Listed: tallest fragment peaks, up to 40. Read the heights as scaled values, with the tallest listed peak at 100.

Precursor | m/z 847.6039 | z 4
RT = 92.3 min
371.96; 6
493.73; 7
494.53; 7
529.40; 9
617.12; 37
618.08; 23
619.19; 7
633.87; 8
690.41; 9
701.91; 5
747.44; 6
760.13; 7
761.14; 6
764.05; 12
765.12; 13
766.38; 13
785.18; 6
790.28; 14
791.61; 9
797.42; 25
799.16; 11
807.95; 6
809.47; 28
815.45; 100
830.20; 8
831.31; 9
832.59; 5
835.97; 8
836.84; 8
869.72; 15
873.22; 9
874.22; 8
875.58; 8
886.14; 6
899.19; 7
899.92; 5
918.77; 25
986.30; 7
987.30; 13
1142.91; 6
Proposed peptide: (tmt)-ESQSVLIADGDGSEVS(ph)DEEEAS(ph)FPSEER (0.80) or (tmt)-ESQSVLIADGDGS(ph)EVSDEEEAS(ph)FPSEER (0.05)
The doubt is over which residue is modified.
Protein: Cyclin-G-associated kinase (Gak, Q99KY4) | Location: 812-839 | Protein's organism: Mus musculus
Annotated peaks under the best match:
371.96; 6 <?>
493.73; 7 <?>
494.53; 7 <?>
529.40; 9 <?>
617.12; 37 <y(5)>
618.08; 23 <?>
619.19; 7 <?>
633.87; 8 <?>
690.41; 9 <?>
701.91; 5 <?>
747.44; 6 <?>
760.13; 7 <b(5)>
761.14; 6 <?>
764.05; 12 <y(6)>
765.12; 13 <?>
766.38; 13 <?>
785.18; 6 <?>
790.28; 14 <?>
791.61; 9 <?>
797.42; 25 <?>
799.16; 11 <?>
807.95; 6 <?>
809.47; 28 <b(14)++>
815.45; 100 <?>
830.20; 8 <?>
831.31; 9 <?>
832.59; 5 <?>
835.97; 8 <y(13)++>
836.84; 8 <?>
869.72; 15 <?>
873.22; 9 <b(6)>
874.22; 8 <?>
875.58; 8 <?>
886.14; 6 <?>
899.19; 7 <?>
899.92; 5 <?>
918.77; 25 <?>
986.30; 7 <b(7)>
987.30; 13 <?>
1142.91; 6 <?>

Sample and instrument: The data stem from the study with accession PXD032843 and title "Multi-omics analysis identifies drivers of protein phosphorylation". Sample organism: Mus musculus. The study asks which genetic factors drive protein phosphorylation across genetically diverse mice. Heart, kidney and liver from one male and one female mouse of each of 58 Collaborative Cross strains were profiled for proteins, phosphopeptides and transcripts. Phosphorylation QTL were mapped and mediation analysis identified kinases and other regulators. Each run is a TMT multiplex of many mice. The sample: strain: Collaborative Cross strains (mixed in multiplex); material: liver; treatment: fasted 6 hours; extract: Fe-NTA phosphopeptide enrichment; multiplexed samples: male and female mice of 58 Collaborative Cross strains plus pooled reference. The proteins were cleaved with trypsin. Fragment ions were generated by CID. Fragment masses are of low resolution, good to about 0.5 m/z.